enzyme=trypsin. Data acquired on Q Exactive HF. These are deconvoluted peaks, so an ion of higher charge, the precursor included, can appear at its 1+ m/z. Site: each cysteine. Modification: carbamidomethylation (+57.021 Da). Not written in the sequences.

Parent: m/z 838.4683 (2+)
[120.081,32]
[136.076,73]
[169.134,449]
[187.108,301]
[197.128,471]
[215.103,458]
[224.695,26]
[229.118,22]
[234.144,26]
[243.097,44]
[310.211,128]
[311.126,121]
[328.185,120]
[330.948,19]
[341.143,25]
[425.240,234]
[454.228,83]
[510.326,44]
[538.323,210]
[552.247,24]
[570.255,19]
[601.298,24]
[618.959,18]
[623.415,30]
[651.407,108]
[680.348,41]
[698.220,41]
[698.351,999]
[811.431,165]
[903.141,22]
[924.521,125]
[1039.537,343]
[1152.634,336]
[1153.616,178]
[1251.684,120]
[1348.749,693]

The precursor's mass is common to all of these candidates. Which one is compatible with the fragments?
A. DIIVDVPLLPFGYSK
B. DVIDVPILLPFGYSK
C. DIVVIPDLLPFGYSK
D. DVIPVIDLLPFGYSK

Answer D: DVIPVIDLLPFGYSK. How many b and y ions does each candidate match? 7 for A, 9 for B, 10 for C and 13 for D.

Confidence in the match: confident
Ions assigned: 120.081: Imm-F, 136.076: Imm-Y, 169.134: PV-CO internal, 187.108: a2, 197.128: PV internal, 215.103: b2, 229.118: ID internal, 234.144: y2, 310.211: VIP internal, 328.185: b3, 425.240: b4, 454.228: y4, 538.323: PVIDL internal, 552.247: PFGYS internal, 601.298: y5, 651.407: PVIDLL internal, 680.348: y6-H2O, 698.351: y6, 811.431: y7, 924.521: y8, 1039.537: y9, 1152.634: y10, 1251.684: y11, 1348.749: y12